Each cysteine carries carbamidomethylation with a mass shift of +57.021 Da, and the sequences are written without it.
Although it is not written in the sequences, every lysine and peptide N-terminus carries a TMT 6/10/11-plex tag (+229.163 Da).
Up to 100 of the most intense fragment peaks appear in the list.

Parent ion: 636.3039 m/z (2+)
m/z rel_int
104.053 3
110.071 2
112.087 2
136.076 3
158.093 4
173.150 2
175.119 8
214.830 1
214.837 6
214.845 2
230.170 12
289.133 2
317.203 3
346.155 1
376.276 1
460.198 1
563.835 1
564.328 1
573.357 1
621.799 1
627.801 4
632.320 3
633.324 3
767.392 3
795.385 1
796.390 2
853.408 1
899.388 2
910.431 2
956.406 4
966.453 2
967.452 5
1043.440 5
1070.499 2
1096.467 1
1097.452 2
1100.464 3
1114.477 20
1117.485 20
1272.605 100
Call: SGSGGGYGGGMR
How sure: 0.90
Elemental formula: C48[13C]4H83N16[15N]O18S
Calculated monoisotopic mass: 1270.5927 Da
Explained intensity: 20%
Bonds covered: 5 of 11
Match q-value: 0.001
Protein's organism: Homo sapiens
Precursor neutral mass: 1270.593 Da
Termini: one end was not made by the enzyme
Residues the ladder does not order: G2-G6
Annotation: 230.170 cleaved tag, 175.119 y1, 158.093 y1-NH3, 136.076 imm. Y, 632.320 b6, 767.392 a7, 317.203 b1, 104.053 imm. M, 289.133 y2-NH3, 966.453 b10, 112.087 imm. R-NH3, 460.198 y5-NH3, 346.155 y3-NH3, 795.385 b7

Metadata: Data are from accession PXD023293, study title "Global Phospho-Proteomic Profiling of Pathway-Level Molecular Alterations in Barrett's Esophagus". Sample species: Homo sapiens. Experimental condition: material: esophageal biopsy; multiplexed: Barrett's esophagus, paired adjacent normal and non-Barrett's control biopsies. Protease: trypsin. Spectra were acquired on Q Exactive HF-X. These are deconvoluted peaks, so an ion of higher charge, the precursor included, can appear at its 1+ m/z.